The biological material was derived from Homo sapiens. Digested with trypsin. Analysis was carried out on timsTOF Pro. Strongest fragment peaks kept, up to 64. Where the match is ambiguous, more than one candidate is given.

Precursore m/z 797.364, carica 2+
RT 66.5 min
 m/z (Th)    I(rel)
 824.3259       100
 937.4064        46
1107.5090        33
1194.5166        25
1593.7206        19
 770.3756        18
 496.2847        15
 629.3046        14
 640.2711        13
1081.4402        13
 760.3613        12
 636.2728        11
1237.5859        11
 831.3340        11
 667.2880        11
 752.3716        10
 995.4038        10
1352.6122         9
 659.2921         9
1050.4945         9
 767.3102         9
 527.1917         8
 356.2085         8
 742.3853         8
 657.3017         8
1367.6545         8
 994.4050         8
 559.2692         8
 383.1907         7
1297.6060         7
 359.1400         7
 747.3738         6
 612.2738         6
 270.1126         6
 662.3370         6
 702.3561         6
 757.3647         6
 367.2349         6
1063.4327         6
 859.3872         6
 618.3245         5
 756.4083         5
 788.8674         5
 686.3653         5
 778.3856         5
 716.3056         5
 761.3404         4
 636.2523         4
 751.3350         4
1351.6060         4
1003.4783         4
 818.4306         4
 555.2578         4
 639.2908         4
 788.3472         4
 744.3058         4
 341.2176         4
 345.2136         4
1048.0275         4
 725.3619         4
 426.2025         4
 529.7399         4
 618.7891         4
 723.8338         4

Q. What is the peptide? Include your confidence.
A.
1. GWDQGLLGMC(pam)EGEK [99%]

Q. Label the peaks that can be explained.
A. 636.2728 [y5] | 767.3102 [y6] | 824.3259 [y7] | 937.4064 [y8] | 1050.4945 [y9] | 1107.5090 [y10] | 359.1400 [b3] | 657.3017 [b6] | 770.3756 [b7] | 667.2880 [y12-NH3++] | 527.1917 [b5-NH3] | 639.2908 [b6-H2O] | 640.2711 [b6-NH3] | 752.3716 [b7-H2O] | 629.3046 [a6] | 742.3853 [a7] | 788.3472 [parent-H2O++] | 341.2176 [int GLLG]